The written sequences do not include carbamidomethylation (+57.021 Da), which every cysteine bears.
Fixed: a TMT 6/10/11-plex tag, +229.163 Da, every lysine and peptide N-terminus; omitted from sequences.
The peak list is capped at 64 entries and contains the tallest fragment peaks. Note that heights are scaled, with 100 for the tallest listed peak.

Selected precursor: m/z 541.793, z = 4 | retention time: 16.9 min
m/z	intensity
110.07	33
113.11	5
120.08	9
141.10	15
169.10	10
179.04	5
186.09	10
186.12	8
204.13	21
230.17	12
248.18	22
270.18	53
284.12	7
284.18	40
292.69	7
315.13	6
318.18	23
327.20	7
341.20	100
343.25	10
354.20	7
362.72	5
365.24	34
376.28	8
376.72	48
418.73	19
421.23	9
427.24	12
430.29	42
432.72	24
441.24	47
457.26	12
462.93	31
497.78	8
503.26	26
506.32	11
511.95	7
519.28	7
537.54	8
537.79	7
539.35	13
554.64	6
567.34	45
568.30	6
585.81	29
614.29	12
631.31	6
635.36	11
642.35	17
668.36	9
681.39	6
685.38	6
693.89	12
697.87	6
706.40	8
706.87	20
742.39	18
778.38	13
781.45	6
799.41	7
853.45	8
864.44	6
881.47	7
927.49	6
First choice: no confident match
Neutral mass: 2163.143 Da

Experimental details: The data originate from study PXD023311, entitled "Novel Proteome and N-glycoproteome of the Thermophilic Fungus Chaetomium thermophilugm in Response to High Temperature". The sample was obtained from Thermochaetoides thermophila. Recorded for this sample: strain: CGMCC 3.17990; material: mycelium; medium: CCM medium; time: 3 days growth; temperature: 30, 50 and 55 °C mixed in one TMT set; fraction: 18. Proteolytic enzyme: trypsin. Acquisition details: instrument Q Exactive Plus, fragmentation HCD.